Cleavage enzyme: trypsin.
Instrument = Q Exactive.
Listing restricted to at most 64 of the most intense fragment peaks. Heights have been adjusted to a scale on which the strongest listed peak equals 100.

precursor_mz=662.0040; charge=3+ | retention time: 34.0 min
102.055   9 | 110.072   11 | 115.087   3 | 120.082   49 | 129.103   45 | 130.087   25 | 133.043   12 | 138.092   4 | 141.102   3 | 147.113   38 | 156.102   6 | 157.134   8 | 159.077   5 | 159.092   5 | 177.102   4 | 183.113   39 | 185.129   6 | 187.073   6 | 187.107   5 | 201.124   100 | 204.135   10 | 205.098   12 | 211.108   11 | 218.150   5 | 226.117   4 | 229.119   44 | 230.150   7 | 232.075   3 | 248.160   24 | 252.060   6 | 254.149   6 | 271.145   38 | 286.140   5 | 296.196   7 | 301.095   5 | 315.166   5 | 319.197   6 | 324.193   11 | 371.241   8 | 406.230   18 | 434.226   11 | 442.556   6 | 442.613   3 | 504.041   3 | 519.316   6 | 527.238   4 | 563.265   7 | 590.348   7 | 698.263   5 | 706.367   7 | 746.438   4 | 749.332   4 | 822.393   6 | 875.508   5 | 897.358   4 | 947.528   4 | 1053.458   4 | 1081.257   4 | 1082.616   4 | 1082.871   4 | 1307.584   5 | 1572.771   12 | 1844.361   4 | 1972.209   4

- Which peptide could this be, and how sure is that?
  1) EVIAC[+57.0215]SAGNHAQGVALSATK - very strong

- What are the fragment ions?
  - y1, 147.113
- y2, 248.160
- y3, 319.197
- y4, 406.230
- y5, 519.316
- y6, 590.348
- y8, 746.438
- y15++, 706.367
- b2, 229.119
- y1-H2O, 129.103
- y1-NH3, 130.087
- y2-H2O, 230.150
- b2-H2O, 211.108
- b3-H2O, 324.193
- a1, 102.055
- a2, 201.124
- int(IA-CO), 157.134
- int(SA), 159.077
- int(IA), 185.129
- int(AC[+57.0215]), 232.075
- imm(H), 110.072
- imm(C(cam)), 133.043

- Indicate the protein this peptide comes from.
  Threonine ammonia-lyase (ilvA, A0A0B7GW96, Treponema phagedenis), residues 66 to 85.

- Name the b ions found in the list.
  b2.

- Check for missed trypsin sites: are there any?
  Count: 0.

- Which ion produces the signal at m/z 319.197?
  At m/z 319.197 the ion is y3, which denotes the last 3 residues (ATK), charge 1+.